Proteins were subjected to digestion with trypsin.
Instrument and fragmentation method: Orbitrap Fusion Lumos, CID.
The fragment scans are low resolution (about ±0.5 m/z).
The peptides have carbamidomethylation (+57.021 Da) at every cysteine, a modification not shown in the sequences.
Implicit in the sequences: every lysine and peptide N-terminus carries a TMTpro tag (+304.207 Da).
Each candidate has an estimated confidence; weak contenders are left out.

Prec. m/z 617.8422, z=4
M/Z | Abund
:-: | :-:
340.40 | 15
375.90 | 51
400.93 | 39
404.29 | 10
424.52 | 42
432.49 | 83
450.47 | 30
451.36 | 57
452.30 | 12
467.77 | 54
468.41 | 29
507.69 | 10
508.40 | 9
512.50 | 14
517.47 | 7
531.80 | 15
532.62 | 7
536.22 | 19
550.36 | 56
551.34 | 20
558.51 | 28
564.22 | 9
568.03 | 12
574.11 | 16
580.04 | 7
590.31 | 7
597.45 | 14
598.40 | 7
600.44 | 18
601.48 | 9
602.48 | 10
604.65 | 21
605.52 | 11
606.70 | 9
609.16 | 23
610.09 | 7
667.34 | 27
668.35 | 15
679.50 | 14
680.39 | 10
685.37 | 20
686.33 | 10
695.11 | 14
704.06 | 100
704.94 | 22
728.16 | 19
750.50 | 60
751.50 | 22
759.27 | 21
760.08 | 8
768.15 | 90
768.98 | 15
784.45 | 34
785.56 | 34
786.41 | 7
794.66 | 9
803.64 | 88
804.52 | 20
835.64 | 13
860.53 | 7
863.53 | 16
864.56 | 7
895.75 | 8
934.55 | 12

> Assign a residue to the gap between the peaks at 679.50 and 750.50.
For a gap of 71.00, the match is alanine (A), with residue mass 71.04.

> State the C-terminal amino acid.
Residue: lysine (K).

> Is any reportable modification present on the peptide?
None to report.

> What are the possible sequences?
VFQALAQYQTDVPDHK - 99%

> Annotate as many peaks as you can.
704.06 [y9^2+], 768.15 [y10^2+], 803.64 [y11^2+], 750.50 [b4], 451.36 [y1], 400.93 [y4^2+], 450.47 [y5^2+], 558.51 [y7^2+], 751.50 [b4 isotope], 728.16 [b10^2+], 863.53 [b5], 679.50 [b3], 934.55 [b6], 452.30 [y1 isotope], 404.29 [b1], 895.75 [y13^2+], 864.56 [b5 isotope]

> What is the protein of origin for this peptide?
Complement C3 (C3, A6KQR3), residues 1275 to 1290.

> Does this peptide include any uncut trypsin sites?
The peptide contains none.